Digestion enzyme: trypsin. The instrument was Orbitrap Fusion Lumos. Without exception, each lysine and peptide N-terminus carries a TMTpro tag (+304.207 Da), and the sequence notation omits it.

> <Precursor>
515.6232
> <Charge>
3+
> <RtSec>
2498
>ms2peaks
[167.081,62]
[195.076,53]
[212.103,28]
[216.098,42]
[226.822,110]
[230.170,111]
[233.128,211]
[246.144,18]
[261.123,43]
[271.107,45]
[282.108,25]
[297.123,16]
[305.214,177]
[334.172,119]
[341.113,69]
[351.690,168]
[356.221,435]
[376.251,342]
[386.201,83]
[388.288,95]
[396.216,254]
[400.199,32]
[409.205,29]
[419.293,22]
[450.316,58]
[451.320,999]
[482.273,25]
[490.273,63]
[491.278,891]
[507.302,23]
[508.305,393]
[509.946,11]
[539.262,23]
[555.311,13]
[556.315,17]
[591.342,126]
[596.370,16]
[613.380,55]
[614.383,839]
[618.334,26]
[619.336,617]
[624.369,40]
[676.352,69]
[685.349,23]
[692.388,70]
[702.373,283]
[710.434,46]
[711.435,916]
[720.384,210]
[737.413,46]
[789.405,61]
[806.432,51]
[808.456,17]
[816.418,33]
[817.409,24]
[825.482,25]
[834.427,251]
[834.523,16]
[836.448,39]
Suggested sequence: ADQTNPYK
Conf.: high
Matched intensity: 74%
Specificity: one end was not made by the enzyme
Ions assigned:
451.320,y1
711.435,y3
491.278,b2
614.383,y2
619.336,b3
356.221,y3(2+)
376.251,b1
702.373,b4-H2O
834.427,b5
233.128,int. PY-CO
720.384,b4
305.214,cleaved tag
591.342,a3
692.388,a4
806.432,a5
261.123,int. PY
216.098,int. TN
816.418,b5-H2O
212.103,int. NP
825.482,y4
808.456,y4-NH3
596.370,y2-H2O
509.946,precursor-NH3(3+)